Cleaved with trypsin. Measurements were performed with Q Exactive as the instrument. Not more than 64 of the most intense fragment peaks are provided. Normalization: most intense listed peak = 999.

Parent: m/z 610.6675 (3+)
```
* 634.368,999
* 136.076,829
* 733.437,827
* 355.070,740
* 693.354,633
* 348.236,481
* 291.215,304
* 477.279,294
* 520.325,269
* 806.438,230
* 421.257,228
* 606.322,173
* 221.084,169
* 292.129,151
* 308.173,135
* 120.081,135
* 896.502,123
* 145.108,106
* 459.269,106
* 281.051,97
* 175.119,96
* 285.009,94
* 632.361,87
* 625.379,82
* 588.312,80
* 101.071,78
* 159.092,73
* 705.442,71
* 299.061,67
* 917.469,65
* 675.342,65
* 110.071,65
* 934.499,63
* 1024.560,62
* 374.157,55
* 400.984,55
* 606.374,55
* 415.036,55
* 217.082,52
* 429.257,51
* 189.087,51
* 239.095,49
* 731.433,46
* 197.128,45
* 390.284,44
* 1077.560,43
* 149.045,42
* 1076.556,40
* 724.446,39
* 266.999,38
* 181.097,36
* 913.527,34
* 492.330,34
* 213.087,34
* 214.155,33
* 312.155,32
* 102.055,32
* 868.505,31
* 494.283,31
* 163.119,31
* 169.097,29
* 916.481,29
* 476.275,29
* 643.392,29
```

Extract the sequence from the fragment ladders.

With m/z 610.6675 and charge 3+, the precursor has a neutral mass of 1828.981 Da.

We read the y series from the C-terminus, starting from water plus a proton (19.018):
y1 291.215: +272.197 = K(+144.10)
y2 348.236: +57.021 = G
y3 477.279: +129.043 = E
y4 606.322: +129.043 = E
y5 693.354: +87.032 = S
y6 806.438: +113.084 = L/I
y7 934.499: +128.061 = Q
From the final y ion to the full peptide (MH+): 895.49 = an unresolved gap

b series, N-terminal residue first, counted from a proton (1.007):
b1 308.173: +307.166 = Y with the terminal +144.10
b2 421.257: +113.084 = L/I
b3 520.325: +99.068 = V
b4 634.368: +114.043 = N
b5 733.437: +99.069 = V
b6 896.502: +163.065 = Y
b7 1024.560: +128.058 = Q

Assigned peptide [+144.1021]-YIVNVYQISEEGK[+144.1021], theoretical mass 1828.981 Da. Note that the steps do not separate L from I.

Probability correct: 0.99
Fragment assignments: 291.215: y1 +K[+144.1021], 348.236: y2 +G, 477.279: y3 +E, 606.322: y4 +E, 693.354: y5 +S, 806.438: y6 +I, 934.499: y7 +Q, 308.173: b1 +[+144.1021]-Y, 421.257: b2 +I, 520.325: b3 +V, 634.368: b4 +N, 733.437: b5 +V, 896.502: b6 +Y, 1024.560: b7 +Q, 459.269: y3-H2O, 588.312: y4-H2O, 675.342: y5-H2O, 916.481: y7-H2O, 917.469: y7-NH3, 492.330: a3, 606.374: a4, 705.442: a5, 868.505: a6, 189.087: SE-CO internal, 217.082: SE internal, 292.129: YQ internal, 101.071: Q immonium, 102.055: E immonium, 136.076: Y immonium, 145.108: intact tag